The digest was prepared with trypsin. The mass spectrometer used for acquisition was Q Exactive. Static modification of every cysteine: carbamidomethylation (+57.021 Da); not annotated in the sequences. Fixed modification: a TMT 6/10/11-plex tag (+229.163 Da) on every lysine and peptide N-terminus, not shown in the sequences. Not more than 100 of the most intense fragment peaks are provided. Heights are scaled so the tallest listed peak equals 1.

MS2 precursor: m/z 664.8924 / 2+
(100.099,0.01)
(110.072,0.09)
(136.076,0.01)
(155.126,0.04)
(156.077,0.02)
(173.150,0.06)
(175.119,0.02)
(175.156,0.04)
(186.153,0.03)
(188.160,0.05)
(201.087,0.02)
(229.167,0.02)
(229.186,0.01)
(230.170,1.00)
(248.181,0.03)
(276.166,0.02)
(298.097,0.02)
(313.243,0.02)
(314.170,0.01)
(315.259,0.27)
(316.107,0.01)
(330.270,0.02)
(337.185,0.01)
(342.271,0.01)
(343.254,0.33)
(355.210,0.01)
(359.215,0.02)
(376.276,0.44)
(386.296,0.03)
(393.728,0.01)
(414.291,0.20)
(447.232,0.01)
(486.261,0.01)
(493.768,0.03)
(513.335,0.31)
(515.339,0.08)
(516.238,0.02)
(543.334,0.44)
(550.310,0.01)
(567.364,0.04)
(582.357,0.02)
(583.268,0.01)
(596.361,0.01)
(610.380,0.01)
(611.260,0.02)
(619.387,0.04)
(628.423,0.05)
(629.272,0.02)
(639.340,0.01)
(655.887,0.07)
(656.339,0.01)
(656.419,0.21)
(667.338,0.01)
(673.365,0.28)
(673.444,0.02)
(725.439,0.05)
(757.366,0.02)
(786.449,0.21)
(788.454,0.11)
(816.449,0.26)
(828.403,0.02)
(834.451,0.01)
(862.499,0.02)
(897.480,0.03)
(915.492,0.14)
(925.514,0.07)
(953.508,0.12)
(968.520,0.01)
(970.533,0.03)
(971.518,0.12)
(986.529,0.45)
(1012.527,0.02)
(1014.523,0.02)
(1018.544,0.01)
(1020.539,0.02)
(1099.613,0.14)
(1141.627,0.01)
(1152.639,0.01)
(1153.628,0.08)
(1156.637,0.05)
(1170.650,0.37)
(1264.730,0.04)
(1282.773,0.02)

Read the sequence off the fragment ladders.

The precursor at m/z 664.8924 with charge 2+ has a neutral mass of 1327.770 Da.

Stepping through the y ions from the C-terminus, beginning from water plus a proton (19.018):
y1 376.276: +357.258 = K(+229.16)
y2 513.335: +137.059 = H
y3 673.365: +160.030 = C(+57.02)
y4 786.449: +113.084 = L/I
y5 915.492: +129.043 = E
y6 986.529: +71.037 = A
End of the y ladder to MH+: 342.25 = L/I with the terminal +229.16

b series, read from the N-terminus, starting from a proton (1.007):
b1 343.254: +342.247 = L/I with the terminal +229.16
b2 414.291: +71.037 = A
b3 543.334: +129.043 = E
b4 656.419: +113.085 = L/I
b5 816.449: +160.030 = C(+57.02)
b6 953.508: +137.059 = H
Whole peptide (MH+, less water) minus the last b ion: 357.26 = K(+229.16)

The match is IAELCHK (calculated mass 1327.769 Da). Caveat: nothing in these steps tells L from I.

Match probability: 99%
Peak annotations:
| m/z | ion |
|---|---|
| 110.072 | Imm-H |
| 201.087 | internal AE |
| 230.170 | cleaved tag |
| 298.097 | internal CH |
| 314.170 | internal AEL |
| 315.259 | a1 |
| 343.254 | b1 |
| 376.276 | y1 |
| 386.296 | a2 |
| 393.728 | y4(2+) |
| 414.291 | b2 |
| 493.768 | y6(2+) |
| 513.335 | y2 |
| 515.339 | a3 |
| 543.334 | b3 |
| 628.423 | a4 |
| 655.887 | p-H2O(2+) |
| 656.339 | y3-NH3 |
| 656.419 | b4 |
| 673.365 | y3 |
| 786.449 | y4 |
| 788.454 | a5 |
| 816.449 | b5 |
| 897.480 | y5-H2O |
| 915.492 | y5 |
| 925.514 | a6 |
| 953.508 | b6 |
| 968.520 | y6-H2O |
| 986.529 | y6 |